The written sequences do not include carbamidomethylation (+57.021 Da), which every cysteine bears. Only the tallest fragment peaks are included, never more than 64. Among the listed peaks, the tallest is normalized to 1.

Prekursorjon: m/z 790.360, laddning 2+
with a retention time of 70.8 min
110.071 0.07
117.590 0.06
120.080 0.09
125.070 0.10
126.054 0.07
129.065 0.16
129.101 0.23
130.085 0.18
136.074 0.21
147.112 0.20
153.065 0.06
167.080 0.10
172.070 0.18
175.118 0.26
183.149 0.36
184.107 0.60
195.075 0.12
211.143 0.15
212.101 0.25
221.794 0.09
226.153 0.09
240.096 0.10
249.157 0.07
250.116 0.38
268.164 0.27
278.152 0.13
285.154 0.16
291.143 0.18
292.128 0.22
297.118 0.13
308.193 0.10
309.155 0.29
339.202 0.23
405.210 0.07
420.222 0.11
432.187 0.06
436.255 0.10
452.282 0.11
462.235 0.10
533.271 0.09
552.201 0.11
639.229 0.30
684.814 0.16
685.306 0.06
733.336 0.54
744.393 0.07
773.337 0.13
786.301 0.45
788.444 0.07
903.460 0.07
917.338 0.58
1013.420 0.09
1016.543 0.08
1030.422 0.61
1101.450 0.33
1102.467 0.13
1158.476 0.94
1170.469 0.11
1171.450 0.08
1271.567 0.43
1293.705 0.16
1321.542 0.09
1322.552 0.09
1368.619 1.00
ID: NPPLGALMFSCCGR [99%]
Modifications: only the fixed ones
Chemical formula: C66H106N20O19S3
Calculated monoisotopic mass: 1578.7105 Da
Explained intensity: 70%
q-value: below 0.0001
Protein's organism: Nitrospira moscoviensis
Neutral mass: 1578.705 Da
Peaks accounted for: 120.080: Imm-F, 129.065: internal-GA, 175.118: y1, 183.149: internal-PL-CO, 184.107: a2, 195.075: b2-NH3, 211.143: internal-PL, 212.101: b2, 268.164: internal-PLG, 291.143: b3-H2O, 292.128: b3-NH3, 308.193: internal-PPL, 309.155: b3, 339.202: internal-PLGA, 405.210: b4-NH3, 436.255: internal-PPLGA, 452.282: internal-PLGAL, 462.235: b5-NH3, 533.271: b6-NH3, 552.201: y4, 639.229: y5, 684.814: y12^2+, 733.336: y13^2+, 786.301: y6, 917.338: y7, 1030.422: y8, 1101.450: y9, 1158.476: y10, 1271.567: y11, 1368.619: y12

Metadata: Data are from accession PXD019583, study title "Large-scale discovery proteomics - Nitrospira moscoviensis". The sample was prepared from Nitrospira moscoviensis. Recorded for this sample: run type: fraction series; strain: M-1; genome: NZ_CP011801.1; material: cells; medium: NOB mineral salts medium with nitrite; setting: membrane bioreactor, steady state; extract: soluble protein fraction, high pH reversed-phase fractionated; fraction: high pH fraction 8. Cleaved with trypsin. Acquired on Q Exactive.